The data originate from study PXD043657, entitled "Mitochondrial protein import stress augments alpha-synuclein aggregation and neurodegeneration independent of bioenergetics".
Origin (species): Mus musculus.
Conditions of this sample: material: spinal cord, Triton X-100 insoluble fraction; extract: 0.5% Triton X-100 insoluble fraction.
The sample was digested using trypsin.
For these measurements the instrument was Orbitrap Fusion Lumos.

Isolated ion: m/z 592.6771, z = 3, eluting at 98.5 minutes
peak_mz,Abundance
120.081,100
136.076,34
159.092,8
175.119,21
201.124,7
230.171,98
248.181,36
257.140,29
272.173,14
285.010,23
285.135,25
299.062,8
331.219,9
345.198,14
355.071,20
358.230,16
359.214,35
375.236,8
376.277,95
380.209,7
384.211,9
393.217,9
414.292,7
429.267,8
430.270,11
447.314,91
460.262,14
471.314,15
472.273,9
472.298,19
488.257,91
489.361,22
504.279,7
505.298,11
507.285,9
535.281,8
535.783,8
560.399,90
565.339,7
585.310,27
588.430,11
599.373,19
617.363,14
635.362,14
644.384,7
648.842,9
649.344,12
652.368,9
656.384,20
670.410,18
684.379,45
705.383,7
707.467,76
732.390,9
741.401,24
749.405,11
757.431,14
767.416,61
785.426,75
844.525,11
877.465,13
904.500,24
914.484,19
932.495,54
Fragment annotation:
376.277 y(1)
447.314 y(2)
560.399 y(3)
707.467 y(4)
844.525 y(5)
359.214 b(1)
488.257 b(2)
585.310 b(3)
684.379 b(4)
785.426 b(5)
932.495 b(6)
535.281 b(7)(2+)
767.416 b(5)-H2O
914.484 b(6)-H2O
331.219 a(1)
460.262 a(2)
656.384 a(4)
757.431 a(5)
904.500 a(6)
201.124 int VT
257.140 int FH-CO
285.135 int FH
120.081 imm. F
230.171 intact tag
535.783 b(7)(2+)+i
Possible peptides: {"(tmt)-EEPVTFHFLAK(tmt)": "near certain"}
PTMs: a TMT 6/10/11-plex tag on the N-terminus and a TMT 6/10/11-plex tag on K11
Theoretical neutral mass: 1775.0024 Da
Error: +4.0 ppm
Share of listed intensity explained: 68%
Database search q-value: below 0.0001
Neutral mass: 1775.009 Da
Apparently also in the isolation window: (tmt)-QLQALTC(cam)DLESLR (3+, m/z 592.66): y(1) 175.119, y(3) 375.236, b(2) 471.314, y(4) 504.279, b(3) 599.373, y(5) 617.363, b(4) 670.410, y(6) 732.390